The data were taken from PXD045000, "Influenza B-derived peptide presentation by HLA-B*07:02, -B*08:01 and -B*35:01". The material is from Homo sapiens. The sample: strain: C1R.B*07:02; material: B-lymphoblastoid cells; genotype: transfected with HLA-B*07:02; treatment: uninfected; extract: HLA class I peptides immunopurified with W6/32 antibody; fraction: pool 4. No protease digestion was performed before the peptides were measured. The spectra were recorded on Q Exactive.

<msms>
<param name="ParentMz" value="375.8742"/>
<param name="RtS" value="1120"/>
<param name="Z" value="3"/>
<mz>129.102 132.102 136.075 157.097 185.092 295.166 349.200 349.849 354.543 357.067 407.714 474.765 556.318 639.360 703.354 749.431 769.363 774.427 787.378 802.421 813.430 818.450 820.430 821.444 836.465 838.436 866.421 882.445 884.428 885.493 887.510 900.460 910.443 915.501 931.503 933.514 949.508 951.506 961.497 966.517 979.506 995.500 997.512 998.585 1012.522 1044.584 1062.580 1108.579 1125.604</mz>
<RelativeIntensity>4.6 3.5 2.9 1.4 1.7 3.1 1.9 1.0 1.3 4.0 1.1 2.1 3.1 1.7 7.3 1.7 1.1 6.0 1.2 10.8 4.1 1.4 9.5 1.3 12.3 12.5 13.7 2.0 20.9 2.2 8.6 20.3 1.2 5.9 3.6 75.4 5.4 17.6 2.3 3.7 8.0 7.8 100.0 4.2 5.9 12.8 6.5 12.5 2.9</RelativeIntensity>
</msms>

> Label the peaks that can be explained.
132.102	y(1)
295.166	y(2)
813.430	y(6)
900.460	y(7)
997.512	y(8)
157.097	b(3)²⁺
556.318	b(5)
749.431	y(6)-CH4SO
836.465	y(7)-CH4SO
882.445	y(7)-H2O
933.514	y(8)-CH4SO
979.506	y(8)-H2O
407.714	b(7)-NH3²⁺
354.543	precursor-CH4SO³⁺
1125.604	precursor
703.354	internal-PSSRKM[+15.9949]
136.075	immonium Y

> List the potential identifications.
KPSSRKM[+15.9949]YL, secure, 99%

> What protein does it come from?
UDP-glucose:glycoprotein glucosyltransferase 2 (UGGT2, Q9NYU1), residues 221 to 229.

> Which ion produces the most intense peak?
m/z 997.512 is due to y(8), that is, the last 8 residues (PSSRKMYL), charge 1+.

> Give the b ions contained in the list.
b3 and b5.